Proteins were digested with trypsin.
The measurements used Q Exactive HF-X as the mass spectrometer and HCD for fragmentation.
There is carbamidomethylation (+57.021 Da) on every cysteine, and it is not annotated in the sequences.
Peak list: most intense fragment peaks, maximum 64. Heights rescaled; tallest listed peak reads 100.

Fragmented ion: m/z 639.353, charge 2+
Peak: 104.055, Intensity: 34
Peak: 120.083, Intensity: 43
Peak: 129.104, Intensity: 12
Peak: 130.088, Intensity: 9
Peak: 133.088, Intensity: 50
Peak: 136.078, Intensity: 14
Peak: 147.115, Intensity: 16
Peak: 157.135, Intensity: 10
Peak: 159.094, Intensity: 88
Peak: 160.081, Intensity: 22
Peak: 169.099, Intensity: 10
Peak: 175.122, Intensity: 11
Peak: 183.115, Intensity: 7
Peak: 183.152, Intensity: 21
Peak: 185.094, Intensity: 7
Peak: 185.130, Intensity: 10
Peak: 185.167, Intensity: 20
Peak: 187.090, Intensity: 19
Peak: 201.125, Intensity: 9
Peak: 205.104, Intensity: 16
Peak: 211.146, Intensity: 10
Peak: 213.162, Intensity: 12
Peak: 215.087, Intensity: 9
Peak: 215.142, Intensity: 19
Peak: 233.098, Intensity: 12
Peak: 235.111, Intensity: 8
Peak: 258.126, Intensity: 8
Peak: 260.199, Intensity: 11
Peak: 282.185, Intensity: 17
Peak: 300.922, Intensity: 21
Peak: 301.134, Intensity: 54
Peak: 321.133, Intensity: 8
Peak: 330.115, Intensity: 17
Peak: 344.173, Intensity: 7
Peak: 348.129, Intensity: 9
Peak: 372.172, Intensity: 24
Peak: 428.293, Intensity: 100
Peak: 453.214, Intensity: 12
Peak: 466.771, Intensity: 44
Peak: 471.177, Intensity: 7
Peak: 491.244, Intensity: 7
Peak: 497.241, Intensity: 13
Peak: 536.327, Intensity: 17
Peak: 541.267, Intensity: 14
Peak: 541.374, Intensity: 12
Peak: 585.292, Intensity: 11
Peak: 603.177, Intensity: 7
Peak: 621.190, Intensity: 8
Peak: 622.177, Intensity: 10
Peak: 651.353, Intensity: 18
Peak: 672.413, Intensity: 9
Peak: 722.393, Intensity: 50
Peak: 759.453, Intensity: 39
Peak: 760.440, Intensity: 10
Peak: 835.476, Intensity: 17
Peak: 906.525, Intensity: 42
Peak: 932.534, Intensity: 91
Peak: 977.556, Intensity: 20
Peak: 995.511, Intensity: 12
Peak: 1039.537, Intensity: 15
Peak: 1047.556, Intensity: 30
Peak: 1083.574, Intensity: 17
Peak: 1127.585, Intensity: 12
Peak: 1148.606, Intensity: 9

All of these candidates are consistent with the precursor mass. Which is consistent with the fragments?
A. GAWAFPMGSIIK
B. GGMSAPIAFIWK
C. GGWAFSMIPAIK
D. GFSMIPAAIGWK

Best fit: C
Counting the matched b and y ions gives 2 for A, 1 for B, 10 for C and 1 for D.

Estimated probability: 90%
Explained peaks: 104.055 imm(M), 120.083 imm(F), 129.104 y1-H2O, 130.088 y1-NH3, 147.115 y1, 159.094 imm(W), 260.199 y2, 282.185 internal-IPA, 301.134 b3, 372.172 b4, 428.293 y4, 541.374 y5, 672.413 y6, 759.453 y7, 906.525 y8, 977.556 y9